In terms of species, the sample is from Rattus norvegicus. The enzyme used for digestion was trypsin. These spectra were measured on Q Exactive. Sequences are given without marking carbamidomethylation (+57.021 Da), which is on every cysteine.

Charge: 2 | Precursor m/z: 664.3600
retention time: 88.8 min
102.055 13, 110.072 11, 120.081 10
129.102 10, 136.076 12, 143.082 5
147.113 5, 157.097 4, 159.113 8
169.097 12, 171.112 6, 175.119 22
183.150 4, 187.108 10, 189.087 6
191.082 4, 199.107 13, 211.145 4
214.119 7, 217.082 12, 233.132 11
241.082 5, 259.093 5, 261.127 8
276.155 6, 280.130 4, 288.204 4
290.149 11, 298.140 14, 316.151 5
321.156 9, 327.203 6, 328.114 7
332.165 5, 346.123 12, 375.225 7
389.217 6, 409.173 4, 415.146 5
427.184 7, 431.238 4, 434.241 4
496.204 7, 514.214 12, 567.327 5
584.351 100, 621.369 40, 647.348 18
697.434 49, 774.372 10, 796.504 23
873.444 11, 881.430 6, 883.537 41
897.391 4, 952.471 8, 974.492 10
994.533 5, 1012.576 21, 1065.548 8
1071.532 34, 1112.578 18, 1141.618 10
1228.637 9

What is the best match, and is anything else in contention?
VSEESVLPLAQR
Confidence: good

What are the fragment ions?
* 175.119 = y_1
* 584.351 = y_5
* 697.434 = y_6
* 796.504 = y_7
* 883.537 = y_8
* 1012.576 = y_9
* 1141.618 = y_10
* 187.108 = b_2
* 316.151 = b_3
* 567.327 = y_5-NH3
* 169.097 = b_2-H2O
* 298.140 = b_3-H2O
* 427.184 = b_4-H2O
* 514.214 = b_5-H2O
* 159.113 = a_2
* 183.150 = internal LP-CO
* 189.087 = internal SE-CO
* 211.145 = internal LP
* 217.082 = internal SE
* 241.082 = internal EE-H2O
* 259.093 = internal EE
* 328.114 = internal SEE-H2O
* 346.123 = internal SEE
* 102.055 = imm. E